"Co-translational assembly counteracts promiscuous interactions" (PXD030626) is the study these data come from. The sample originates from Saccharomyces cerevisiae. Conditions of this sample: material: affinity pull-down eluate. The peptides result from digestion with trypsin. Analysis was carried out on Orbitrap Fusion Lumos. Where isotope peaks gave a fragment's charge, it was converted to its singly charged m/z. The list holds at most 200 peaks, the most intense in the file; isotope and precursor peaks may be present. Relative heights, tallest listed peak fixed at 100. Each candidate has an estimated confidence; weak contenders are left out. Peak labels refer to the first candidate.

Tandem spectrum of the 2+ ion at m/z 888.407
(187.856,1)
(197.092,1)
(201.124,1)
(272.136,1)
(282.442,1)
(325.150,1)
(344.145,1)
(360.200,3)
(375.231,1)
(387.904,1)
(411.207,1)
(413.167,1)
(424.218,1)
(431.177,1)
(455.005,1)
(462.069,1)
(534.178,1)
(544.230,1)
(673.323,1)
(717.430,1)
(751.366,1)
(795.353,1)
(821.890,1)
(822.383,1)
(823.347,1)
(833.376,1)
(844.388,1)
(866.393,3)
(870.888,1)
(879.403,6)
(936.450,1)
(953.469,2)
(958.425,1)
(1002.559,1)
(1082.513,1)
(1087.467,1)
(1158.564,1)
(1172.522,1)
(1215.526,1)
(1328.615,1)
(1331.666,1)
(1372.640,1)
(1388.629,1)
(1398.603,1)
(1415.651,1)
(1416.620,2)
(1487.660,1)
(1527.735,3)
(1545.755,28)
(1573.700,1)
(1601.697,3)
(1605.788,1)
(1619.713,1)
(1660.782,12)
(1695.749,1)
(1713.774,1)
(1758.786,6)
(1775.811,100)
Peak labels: 272.136 -> y2-NH3 | 344.145 -> b3 | 360.200 -> y3 | 413.167 -> b4-H2O | 431.177 -> b4 | 673.323 -> y11++ | 795.353 -> a7 | 821.890 -> y14-H2O++ | 822.383 -> y14-NH3++ | 823.347 -> b7 | 879.403 -> parent-H2O++ | 936.450 -> y8-NH3 | 953.469 -> y8 | 1087.467 -> y9-NH3 | 1215.526 -> y10-NH3 | 1328.615 -> y11-NH3 | 1388.629 -> a12 | 1398.603 -> b12-H2O | 1415.651 -> y12-NH3 | 1416.620 -> b12 | 1487.660 -> b13 | 1527.735 -> y13-H2O | 1545.755 -> y13 | 1573.700 -> a14 | 1601.697 -> b14 | 1660.782 -> y14 | 1775.811 -> parent
Top candidate: DDISIQEYLTSEANR and a sodium ion in place of a proton (+21.982 Da), position not fixed by the fragments
Chance of being right: 0.40
Observed mass: 1774.799 Da